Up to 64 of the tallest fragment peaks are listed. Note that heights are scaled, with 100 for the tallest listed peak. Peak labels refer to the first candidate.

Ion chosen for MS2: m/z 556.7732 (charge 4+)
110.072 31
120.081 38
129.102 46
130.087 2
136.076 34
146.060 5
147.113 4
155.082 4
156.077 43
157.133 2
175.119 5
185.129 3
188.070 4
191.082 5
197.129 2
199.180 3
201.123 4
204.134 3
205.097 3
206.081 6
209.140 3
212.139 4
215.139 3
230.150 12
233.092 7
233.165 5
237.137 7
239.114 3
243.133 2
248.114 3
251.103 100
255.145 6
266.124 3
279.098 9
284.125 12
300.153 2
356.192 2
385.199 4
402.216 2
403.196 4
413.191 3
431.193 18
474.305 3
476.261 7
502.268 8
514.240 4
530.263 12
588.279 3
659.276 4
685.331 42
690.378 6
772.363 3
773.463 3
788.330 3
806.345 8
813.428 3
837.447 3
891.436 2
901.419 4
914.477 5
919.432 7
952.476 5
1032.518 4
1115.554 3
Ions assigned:
156.077,y1 +H
255.145,y2 +V
402.216,y3 +F
588.279,y5 +GE
685.331,y6 +P
813.428,y7 +K
914.477,y8 +T
279.098,b2 +DY
237.137,y2-H2O
251.103,a2
155.082,int(PG)
197.129,int(IT-H2O)
205.097,int(FG)
212.139,int(TK-H2O)
215.139,int(IT)
230.150,int(TK)
239.114,int(HT)
243.133,int(EL)
266.124,int(GAH)
284.125,int(PGE)
413.191,int(FGAH)
431.193,int(PGEF)
530.263,int(PGEFV)
110.072,imm(H)
120.081,imm(F)
136.076,imm(Y)
Putative IDs:
1. DYFGAHTYELITKPGEFVH, probability 0.90
Elemental formula: C105H146N24O30
Monoisotopic mass: 2223.0637 Da
Error: +0.0 ppm
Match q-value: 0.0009
Neutral mass: 2223.064 Da
Order not fixed by the main ion series: D1-Y2, F3-I11, G15-E16

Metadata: Organisms in this study: Spodoptera frugiperda and Trichoplusia ni. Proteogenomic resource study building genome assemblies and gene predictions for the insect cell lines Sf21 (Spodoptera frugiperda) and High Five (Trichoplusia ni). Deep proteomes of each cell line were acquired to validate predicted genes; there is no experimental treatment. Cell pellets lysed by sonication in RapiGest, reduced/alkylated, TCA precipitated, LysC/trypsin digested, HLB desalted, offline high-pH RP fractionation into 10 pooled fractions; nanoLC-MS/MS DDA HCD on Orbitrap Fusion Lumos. Recorded for this sample: strain: Sf21; material: cells; extract: tryptic peptides, high pH reversed-phase prefractionated; method: MaxQuant Andromeda peak list, HCD FTMS. Digestion: trypsin. Multiply charged fragments may be listed at their singly charged m/z, since the data were charge-deconvoluted.